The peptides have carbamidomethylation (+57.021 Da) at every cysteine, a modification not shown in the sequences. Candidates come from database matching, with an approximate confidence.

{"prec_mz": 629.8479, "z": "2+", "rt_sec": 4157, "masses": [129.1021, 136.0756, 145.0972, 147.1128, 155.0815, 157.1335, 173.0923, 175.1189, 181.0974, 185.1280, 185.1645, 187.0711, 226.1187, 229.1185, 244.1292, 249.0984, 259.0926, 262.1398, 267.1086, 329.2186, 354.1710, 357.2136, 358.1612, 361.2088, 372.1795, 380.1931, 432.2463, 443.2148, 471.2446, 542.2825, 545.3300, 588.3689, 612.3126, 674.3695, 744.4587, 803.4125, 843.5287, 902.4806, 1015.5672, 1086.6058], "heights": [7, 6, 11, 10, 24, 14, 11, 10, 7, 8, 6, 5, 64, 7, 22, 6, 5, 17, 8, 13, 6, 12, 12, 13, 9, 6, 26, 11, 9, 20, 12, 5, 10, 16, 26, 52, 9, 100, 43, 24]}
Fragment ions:
147.1128 y1 +K
262.1398 y2 +D
361.2088 y3 +V
432.2463 y4 +A
545.3300 y5 +I
674.3695 y6 +E
803.4125 y7 +E
902.4806 y8 +V
1015.5672 y9 +I
1086.6058 y10 +A
173.0923 b2 +AT
244.1292 b3 +A
357.2136 b4 +I
129.1021 y1-H2O
155.0815 b2-H2O
226.1187 b3-H2O
145.0972 a2
329.2186 a4
157.1335 internal AI-CO
185.1280 internal AI
229.1185 internal VE
259.0926 internal EE
358.1612 internal VEE
372.1795 internal EEI
443.2148 internal EEIA
471.2446 internal IVEE
Possible sequences:
#1 ATAIVEEIAVDK: 99%
Mods: none | Elemental formula: C55H95N13O20 | Error: -0.3 ppm | Share of listed intensity explained: 81% | Bonds covered: 10 of 11 | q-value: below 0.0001 | Measured neutral mass: 1257.681 Da | Residues the ladder does not order: A1-T2

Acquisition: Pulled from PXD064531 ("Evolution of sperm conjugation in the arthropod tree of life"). The digestion used trypsin. For these measurements the instrument was Orbitrap Fusion Lumos.